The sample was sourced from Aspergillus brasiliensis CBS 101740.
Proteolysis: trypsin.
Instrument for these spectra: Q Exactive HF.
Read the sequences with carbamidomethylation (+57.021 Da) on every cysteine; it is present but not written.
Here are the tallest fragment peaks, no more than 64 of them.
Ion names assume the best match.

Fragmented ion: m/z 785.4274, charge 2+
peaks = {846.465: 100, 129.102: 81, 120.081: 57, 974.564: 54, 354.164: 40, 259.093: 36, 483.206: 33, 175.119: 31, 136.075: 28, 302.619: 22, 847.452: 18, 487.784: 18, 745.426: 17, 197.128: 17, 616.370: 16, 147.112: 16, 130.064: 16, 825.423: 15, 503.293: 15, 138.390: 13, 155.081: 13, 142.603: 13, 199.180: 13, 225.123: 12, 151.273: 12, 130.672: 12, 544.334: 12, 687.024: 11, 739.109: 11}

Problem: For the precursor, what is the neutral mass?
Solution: 1568.840 Da, from (m/z − 1.00728) × 2.

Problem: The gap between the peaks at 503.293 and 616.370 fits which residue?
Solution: Difference 113.077, in line with leucine or isoleucine (L/I) (residue mass 113.084).

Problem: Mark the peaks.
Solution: 175.119 y1 +R | 503.293 y4 +SQL | 616.370 y5 +L | 745.426 y6 +E | 846.465 y7 +T | 974.564 y8 +K | 487.784 y8++ | 544.334 y9++ +L | 225.123 b2 +[Gln->pyro-Glu]-QL | 354.164 b3 +E | 483.206 b4 +E | 825.423 b7 +LKT | 197.128 a2 | 259.093 int EE

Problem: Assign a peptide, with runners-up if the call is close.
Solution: [Gln->pyro-Glu]-QLEELKTELSQLR (confidence 99%)